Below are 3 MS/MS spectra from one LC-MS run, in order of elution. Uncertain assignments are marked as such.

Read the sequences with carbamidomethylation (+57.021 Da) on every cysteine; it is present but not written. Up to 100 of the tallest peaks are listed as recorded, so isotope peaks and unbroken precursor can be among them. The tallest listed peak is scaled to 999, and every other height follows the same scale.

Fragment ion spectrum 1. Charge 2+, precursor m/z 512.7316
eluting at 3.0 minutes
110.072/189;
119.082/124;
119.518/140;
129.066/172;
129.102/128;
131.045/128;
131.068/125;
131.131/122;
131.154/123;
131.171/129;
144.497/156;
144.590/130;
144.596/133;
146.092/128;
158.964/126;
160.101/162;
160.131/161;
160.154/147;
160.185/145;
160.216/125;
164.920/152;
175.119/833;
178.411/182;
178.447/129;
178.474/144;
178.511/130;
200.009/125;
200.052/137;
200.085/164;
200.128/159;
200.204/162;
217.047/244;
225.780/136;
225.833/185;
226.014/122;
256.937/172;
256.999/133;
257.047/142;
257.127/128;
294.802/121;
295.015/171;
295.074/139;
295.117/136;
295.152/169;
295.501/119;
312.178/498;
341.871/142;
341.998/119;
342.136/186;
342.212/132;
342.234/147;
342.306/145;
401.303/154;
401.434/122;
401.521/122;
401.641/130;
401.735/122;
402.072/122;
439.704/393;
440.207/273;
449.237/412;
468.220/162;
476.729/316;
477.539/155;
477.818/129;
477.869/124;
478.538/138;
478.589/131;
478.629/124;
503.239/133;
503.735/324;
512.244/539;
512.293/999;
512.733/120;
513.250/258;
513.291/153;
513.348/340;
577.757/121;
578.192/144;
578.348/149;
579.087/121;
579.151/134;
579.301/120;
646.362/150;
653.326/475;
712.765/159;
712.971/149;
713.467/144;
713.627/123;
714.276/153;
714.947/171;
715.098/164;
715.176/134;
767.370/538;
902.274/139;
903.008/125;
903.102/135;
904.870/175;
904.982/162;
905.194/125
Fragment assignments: no ion series assigned
ID: no confident match
Neutral mass: 1023.449 Da

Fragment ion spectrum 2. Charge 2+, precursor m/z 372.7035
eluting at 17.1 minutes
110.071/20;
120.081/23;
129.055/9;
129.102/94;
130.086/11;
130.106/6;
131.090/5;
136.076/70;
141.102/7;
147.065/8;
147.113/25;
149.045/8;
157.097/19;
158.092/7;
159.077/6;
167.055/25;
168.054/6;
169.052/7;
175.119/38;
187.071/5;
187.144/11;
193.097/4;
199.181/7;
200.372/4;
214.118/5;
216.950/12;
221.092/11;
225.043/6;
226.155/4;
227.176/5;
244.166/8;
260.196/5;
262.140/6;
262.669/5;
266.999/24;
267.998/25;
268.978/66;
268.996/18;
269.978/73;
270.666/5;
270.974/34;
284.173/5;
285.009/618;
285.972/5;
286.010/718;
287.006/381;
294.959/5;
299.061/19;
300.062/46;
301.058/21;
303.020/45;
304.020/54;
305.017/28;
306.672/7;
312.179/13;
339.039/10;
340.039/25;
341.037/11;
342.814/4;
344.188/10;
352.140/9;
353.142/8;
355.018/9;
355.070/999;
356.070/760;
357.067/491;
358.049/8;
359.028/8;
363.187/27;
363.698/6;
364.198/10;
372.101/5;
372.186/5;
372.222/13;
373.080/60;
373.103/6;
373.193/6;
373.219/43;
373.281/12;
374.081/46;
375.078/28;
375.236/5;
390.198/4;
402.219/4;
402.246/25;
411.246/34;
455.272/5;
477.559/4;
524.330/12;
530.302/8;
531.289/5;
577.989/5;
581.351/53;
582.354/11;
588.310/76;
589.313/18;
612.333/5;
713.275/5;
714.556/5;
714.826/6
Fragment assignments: no ion series assigned
ID: not identified
Neutral mass: 743.392 Da

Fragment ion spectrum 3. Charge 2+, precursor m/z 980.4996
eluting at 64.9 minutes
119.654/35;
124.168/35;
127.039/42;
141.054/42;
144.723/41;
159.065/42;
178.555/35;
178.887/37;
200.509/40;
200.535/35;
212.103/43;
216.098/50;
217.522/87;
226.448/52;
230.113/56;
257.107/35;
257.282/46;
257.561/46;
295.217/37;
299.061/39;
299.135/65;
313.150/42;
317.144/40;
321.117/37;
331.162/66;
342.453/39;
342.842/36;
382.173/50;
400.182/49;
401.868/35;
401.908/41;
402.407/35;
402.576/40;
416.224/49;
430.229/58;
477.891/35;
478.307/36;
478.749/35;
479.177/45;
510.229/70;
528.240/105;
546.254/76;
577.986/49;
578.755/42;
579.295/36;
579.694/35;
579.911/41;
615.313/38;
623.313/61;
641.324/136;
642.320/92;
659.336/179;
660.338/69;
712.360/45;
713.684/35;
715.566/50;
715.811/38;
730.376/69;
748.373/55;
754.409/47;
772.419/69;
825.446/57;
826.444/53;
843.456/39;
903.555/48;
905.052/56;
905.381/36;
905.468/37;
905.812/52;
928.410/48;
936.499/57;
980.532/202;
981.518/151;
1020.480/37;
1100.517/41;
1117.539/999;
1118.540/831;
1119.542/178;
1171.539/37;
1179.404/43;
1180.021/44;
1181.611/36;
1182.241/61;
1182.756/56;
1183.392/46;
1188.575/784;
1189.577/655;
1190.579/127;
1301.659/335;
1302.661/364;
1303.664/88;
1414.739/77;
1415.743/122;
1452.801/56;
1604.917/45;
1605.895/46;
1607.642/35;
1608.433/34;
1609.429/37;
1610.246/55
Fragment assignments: no ion series assigned
ID: unassigned
Neutral mass: 1958.985 Da

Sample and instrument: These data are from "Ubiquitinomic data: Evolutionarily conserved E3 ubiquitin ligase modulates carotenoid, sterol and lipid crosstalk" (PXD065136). The sample derives from Phaffia rhodozyma. Recorded for this sample: strain: CBS 6938; genotype: wild type; material: cells; time: 12 h culture; extract: K-ε-GG ubiquitin remnant peptide enrichment. The protease here was trypsin. Note that the data were acquired on Q Exactive HF-X with HCD fragmentation.